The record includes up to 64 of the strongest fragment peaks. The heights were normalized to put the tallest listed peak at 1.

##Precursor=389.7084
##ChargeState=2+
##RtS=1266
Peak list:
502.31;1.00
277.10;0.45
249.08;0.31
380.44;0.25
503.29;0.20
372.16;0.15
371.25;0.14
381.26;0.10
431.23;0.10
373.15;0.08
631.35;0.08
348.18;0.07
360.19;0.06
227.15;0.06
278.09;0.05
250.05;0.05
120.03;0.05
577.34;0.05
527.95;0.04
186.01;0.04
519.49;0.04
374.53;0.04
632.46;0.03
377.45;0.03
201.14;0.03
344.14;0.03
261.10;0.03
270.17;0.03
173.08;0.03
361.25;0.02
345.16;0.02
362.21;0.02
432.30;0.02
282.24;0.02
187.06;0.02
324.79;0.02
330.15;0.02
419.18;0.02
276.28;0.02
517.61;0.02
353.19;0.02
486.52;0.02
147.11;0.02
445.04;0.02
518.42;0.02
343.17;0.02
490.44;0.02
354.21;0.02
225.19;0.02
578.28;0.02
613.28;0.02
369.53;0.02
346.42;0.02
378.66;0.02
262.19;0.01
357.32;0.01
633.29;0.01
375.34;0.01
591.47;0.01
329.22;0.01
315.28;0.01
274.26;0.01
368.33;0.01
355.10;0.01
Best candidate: FEAAVNK
Confidence: almost certain, 99%
Other possibilities: none close
Chemical formula: C35H55N9O11
Share of listed intensity explained: 61%
Bond coverage: 5 of 6
Protein's organism: Clostridioides difficile
Order not fixed by the main ion series: N6-K7
Annotation:
261.10 y2
360.19 y3
431.23 y4
502.31 y5
631.35 y6
277.10 b2
348.18 b3
330.15 b3-18
249.08 a2
380.44 p-18^2
432.30 y4 iso1
503.29 y5 iso1

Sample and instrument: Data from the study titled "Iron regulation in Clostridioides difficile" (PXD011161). The sample under study is from Clostridioides difficile 050-P50-2011. Digestion enzyme: trypsin. MS instrument: LTQ Orbitrap Elite | fragmentation: CID. Expect fragment mass errors of up to 0.5 m/z.